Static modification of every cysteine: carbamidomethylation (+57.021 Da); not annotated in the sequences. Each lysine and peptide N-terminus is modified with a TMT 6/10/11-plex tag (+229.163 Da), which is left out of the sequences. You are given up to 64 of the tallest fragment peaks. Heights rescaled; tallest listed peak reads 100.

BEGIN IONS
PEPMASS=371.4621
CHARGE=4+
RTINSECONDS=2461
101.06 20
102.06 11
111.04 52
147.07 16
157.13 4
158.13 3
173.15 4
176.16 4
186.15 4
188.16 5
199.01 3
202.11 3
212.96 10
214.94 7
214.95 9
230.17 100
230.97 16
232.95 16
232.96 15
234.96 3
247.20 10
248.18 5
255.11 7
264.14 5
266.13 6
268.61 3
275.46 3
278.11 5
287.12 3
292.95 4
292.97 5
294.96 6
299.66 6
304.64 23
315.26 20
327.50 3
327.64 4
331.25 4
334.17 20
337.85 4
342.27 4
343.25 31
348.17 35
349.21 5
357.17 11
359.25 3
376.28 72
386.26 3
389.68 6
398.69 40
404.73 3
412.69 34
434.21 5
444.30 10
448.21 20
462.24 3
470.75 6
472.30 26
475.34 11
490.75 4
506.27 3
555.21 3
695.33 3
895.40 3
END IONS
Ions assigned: y1 +K 376.28, y2 +V 475.34, y6^2 470.75, y7^2 +A 506.27, b1 +I 343.25, b2 +E 472.30, b6 895.40, y1-17 359.25, y5-18^2 404.73, y6-17^2 462.24, a1 315.26, a2 444.30, imm(E) 102.06, whole tag 230.17
Assignment: IEANEALVK with a calcium ion in place of two protons (+37.947 Da) (unlocalised) (confidence 90%)
Source protein: ATP synthase F(1) complex subunit delta, mitochondrial (Atp5f1d, Q9D3D9)

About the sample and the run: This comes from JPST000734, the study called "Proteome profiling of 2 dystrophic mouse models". The analysed material came from Mus musculus. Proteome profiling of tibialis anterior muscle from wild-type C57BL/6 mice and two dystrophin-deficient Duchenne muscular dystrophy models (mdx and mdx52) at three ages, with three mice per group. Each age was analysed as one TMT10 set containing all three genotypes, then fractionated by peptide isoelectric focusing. Sample details: strain: C57BL/6 background; material: tibialis anterior muscle; health: mixed: healthy and Duchenne muscular dystrophy models; time: 80 weeks of age; multiplexed genotypes: wild type, mdx, mdx52 (3 mice each); fraction: IEF fraction 51. Digestion protease: trypsin. MS/MS on Q Exactive, fragmentation by HCD.